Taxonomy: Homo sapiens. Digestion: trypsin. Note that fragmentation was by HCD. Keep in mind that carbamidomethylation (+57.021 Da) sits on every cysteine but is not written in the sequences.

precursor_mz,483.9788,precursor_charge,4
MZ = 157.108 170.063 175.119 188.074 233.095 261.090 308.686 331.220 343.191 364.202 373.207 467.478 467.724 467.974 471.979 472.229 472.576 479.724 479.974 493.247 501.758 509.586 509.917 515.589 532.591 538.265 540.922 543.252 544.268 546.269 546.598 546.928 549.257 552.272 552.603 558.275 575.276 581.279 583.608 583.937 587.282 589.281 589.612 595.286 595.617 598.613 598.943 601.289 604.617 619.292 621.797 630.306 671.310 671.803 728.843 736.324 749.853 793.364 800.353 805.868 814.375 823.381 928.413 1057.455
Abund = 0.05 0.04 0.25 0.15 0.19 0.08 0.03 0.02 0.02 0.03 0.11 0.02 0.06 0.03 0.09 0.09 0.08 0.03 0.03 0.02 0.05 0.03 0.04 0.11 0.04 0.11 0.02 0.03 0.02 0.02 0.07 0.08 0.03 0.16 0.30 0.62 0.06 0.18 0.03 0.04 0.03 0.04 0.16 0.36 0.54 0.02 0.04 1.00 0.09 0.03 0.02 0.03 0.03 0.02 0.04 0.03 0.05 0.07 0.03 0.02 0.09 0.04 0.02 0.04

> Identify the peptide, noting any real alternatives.
- MEQERQEQEERERR (99%)

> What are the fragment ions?
157.108,y1-18
175.119,y1
233.095,a2
261.090,b2
308.686,y4^2+
331.220,y2
364.202,y5-18^2+
373.207,y5^2+
472.576,y10^3+
479.724,prec-17^4+
479.974,prec-17^4+ M+1
493.247,y7-17^2+
501.758,y7^2+
515.589,y11^3+
543.252,internal EQER
558.275,y12^3+
601.289,y13^3+
621.797,y9-17^2+
630.306,y9^2+

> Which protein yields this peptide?
Drebrin (DBN1, Q16643), residues 211 to 224.